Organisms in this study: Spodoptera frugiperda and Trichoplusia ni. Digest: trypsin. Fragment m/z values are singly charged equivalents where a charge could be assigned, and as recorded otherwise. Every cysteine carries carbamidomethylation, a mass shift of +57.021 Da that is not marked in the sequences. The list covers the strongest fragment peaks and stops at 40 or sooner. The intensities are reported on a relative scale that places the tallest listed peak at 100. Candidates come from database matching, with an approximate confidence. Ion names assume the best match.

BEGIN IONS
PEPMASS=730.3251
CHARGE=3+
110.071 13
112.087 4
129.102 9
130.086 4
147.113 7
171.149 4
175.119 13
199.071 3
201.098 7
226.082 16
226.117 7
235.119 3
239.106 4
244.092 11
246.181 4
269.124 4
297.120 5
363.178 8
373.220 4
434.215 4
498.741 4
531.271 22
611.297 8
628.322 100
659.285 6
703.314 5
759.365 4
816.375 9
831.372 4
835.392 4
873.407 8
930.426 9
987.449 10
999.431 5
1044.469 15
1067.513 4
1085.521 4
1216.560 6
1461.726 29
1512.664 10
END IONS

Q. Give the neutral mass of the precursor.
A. By the relation M = (m/z − 1.00728) × 3, M is 2187.953 Da.

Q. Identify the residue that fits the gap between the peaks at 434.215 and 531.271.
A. The interval measures 97.056 and matches proline (P), residue mass 97.053.

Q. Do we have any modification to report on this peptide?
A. Negative.

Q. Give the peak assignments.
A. y5 at 628.322; y4 at 531.271; b2-H2O at 226.082; y11 at 1044.469; imm(H) at 110.071; y1 at 175.119; b2 at 244.092; y10 at 987.449; y15 at 1512.664; y9 at 930.426; int. PQH at 363.178; y5-NH3 at 611.297; y8 at 873.407; int. PQ at 226.117; b6-H2O at 659.285; int. PQHPEN at 703.314; b3-H2O at 297.120; b9-H2O at 999.431; y6 at 759.365; y3 at 434.215; imm(R-NH3) at 112.087; int. HP at 235.119

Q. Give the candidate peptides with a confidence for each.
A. ENAPQHPENQGGGGGMPPMQR
Estimated probability: 99%
Could also be: none close

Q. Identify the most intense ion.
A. m/z 628.322 represents y5, namely the last 5 residues (PPMQR), charge 1+.

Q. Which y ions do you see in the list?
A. y1, y3, y4, y5, y6, y8, y9, y10, y11 and y15.